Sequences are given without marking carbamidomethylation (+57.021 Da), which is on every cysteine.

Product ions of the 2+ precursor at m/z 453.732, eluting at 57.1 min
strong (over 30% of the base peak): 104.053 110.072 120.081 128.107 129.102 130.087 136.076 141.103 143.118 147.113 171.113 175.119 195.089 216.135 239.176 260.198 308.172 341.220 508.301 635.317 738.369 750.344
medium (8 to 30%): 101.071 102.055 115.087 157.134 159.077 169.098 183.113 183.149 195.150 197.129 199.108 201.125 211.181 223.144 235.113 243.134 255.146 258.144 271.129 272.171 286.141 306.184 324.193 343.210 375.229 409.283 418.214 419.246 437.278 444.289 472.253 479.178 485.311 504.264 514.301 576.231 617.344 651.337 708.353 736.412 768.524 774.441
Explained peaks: 147.11 -> y1, 260.20 -> y2, 375.23 -> y3, 504.26 -> y4, 651.34 -> y5, 738.37 -> y6, 418.21 -> y7^2, 169.10 -> b2, 129.10 -> y1-H2O, 130.09 -> y1-NH3, 141.10 -> a2, 479.18 -> int. SFED, 576.23 -> int. PSFED, 102.06 -> Imm-E, 120.08 -> Imm-F
Peptide candidates: {"APSFEDLK": "99%"}
Share of listed intensity explained: 29%
Backbone bonds with an ion: 7 of 7
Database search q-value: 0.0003
Precursor neutral mass: 905.449 Da

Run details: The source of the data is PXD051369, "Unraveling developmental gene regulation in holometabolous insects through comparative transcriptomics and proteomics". The sample under study is from Bombyx mori. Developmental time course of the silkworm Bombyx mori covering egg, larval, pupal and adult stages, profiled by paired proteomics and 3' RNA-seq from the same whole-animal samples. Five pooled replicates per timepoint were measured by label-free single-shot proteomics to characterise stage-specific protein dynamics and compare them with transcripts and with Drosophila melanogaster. Experimental condition: material: whole animal; time: pupa, day 3 post-pupation; stage: pupa. Peptides were produced with trypsin as the protease. Recorded with HCD fragmentation (instrument: Orbitrap Exploris 480).